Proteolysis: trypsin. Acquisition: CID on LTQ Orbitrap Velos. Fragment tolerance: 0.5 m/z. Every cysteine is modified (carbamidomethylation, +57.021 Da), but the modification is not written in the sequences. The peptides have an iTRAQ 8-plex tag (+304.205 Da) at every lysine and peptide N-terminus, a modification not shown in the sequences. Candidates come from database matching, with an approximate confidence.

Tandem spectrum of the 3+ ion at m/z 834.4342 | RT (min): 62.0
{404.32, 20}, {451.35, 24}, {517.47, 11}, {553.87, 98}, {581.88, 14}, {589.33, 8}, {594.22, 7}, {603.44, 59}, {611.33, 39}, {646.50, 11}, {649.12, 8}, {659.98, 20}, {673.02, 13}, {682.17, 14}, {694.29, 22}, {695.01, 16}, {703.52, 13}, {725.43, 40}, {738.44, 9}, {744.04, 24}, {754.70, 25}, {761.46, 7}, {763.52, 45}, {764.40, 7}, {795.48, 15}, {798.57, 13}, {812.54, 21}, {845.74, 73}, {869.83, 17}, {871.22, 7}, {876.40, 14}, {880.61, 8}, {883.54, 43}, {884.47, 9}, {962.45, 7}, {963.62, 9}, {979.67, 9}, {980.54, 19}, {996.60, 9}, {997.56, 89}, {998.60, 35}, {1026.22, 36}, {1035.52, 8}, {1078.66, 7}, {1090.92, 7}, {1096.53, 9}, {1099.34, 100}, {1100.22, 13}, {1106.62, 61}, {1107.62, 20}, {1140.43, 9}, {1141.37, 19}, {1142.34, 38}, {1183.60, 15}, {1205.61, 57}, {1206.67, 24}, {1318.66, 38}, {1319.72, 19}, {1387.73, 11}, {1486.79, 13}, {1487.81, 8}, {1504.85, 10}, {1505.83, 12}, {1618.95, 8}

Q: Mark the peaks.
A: [(451.35, "y1 +K"), (611.33, "y2 +C"), (725.43, "y3 +N"), (812.54, "y4 +S"), (883.54, "y5 +A"), (997.56, "y6 +N"), (1096.53, "y7 +V"), (1183.60, "y8 +S"), (649.12, "y9^2+ +L"), (871.22, "y13^2+"), (404.32, "b1 +V"), (517.47, "b2 +L"), (646.50, "b3 +E"), (761.46, "b4 +D"), (1035.52, "b6 +CN"), (1106.62, "b7 +A"), (553.87, "b7^2+"), (1205.61, "b8 +V"), (603.44, "b8^2+"), (1318.66, "b9 +L"), (659.98, "b9^2+"), (703.52, "b10^2+ +S"), (1504.85, "b11 +V"), (1618.95, "b12 +N"), (845.74, "b13^2+ +A"), (1026.22, "b16^2+ +SNC"), (795.48, "y4-NH3"), (980.54, "y6-NH3"), (1387.73, "b10-H2O"), (1486.79, "b11-H2O"), (744.04, "b11-H2O^2+"), (884.47, "y5 iso1"), (998.60, "y6 iso1"), (1107.62, "b7 iso1"), (1206.67, "b8 iso1"), (1319.72, "b9 iso1"), (1505.83, "b11 iso1")]

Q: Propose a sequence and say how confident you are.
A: VLEDCNAVLSVNASNCK, 99%

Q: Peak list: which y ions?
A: y1, y2, y3, y4, y5, y6, y7, y8, y9 and y13.

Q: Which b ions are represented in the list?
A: b1, b2, b3, b4, b6, b7, b8, b9, b10, b11, b12, b13 and b16.